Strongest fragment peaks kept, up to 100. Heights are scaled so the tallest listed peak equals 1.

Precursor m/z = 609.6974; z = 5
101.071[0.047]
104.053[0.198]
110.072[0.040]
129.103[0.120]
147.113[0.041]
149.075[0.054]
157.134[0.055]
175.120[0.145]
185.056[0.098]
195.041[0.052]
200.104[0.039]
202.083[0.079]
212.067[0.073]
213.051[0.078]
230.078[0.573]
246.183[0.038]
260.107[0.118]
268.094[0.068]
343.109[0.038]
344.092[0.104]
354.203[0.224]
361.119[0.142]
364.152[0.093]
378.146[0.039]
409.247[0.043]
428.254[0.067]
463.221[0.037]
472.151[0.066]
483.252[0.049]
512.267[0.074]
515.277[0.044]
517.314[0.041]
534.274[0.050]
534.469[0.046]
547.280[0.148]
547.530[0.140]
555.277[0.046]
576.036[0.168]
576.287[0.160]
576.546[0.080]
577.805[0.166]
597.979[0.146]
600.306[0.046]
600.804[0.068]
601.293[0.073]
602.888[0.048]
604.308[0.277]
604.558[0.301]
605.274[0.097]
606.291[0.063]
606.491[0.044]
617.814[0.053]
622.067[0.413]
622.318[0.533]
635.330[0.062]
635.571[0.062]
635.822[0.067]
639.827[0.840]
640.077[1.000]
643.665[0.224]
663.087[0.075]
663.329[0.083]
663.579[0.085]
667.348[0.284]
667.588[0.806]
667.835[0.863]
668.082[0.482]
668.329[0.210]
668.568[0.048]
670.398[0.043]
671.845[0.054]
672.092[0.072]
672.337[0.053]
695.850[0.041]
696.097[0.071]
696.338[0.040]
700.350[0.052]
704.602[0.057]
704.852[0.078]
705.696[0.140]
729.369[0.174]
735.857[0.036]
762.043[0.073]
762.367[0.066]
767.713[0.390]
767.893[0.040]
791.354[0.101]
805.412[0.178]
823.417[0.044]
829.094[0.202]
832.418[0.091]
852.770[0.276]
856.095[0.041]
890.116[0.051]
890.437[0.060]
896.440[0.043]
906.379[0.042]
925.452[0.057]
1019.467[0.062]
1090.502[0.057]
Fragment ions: 101.071: imm(Q), 104.053: imm(M), 110.072: imm(H), 175.120: y1, 202.083: a2, 212.067: b2-H2O, 213.051: b2-NH3, 230.078: b2, 343.109: b3-H2O, 344.092: b3-NH3, 354.203: y6^2+, 361.119: b3, 472.151: b4-NH3, 512.267: y13^3+, 555.277: y14^3+, 597.979: y15^3+, 606.291: precursor-NH3^5+, 606.491: precursor-NH3^5+ isotope, 635.330: y11^2+, 643.665: y16^3+, 705.696: y17^3+, 729.369: y18^3+, 767.713: y19^3+, 767.893: y13^2+, 805.412: y20^3+, 823.417: y14-H2O^2+, 829.094: y21^3+, 832.418: y14^2+, 852.770: y22^3+
Candidates:
- DNMQAAIDAWHKEHQGRPHDAAAYRR | 99%
Monoisotopic mass: 3043.4332 Da; Error: +5.7 ppm; Share of listed intensity explained: 28%; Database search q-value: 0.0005; Protein: Malate synthase G (glcB, Q72E78); Protein positions: 58-83; Species: Nitratidesulfovibrio vulgaris; Observed mass: 3043.451 Da; Order taken from the database: D1-N2, H14-Q15, G16-D20, A21-R25
Likely interfering peptide: KALDWPGM(ox)ER (2+, m/z 609.80): 428.254: b4, 605.274: y5, 791.354: y6, 906.379: y7, 1019.467: y8, 1090.502: y9

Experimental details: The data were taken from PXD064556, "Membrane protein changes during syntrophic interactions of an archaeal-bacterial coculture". Organisms in this study: Nitratidesulfovibrio vulgaris str. Hildenborough and Methanococcus maripaludis S2. Conditions of this sample: material: whole cells; medium: CCMA medium, anaerobic, 37 °C; time: stationary phase. Digest: trypsin. Measured on Orbitrap Exploris 480 (HCD).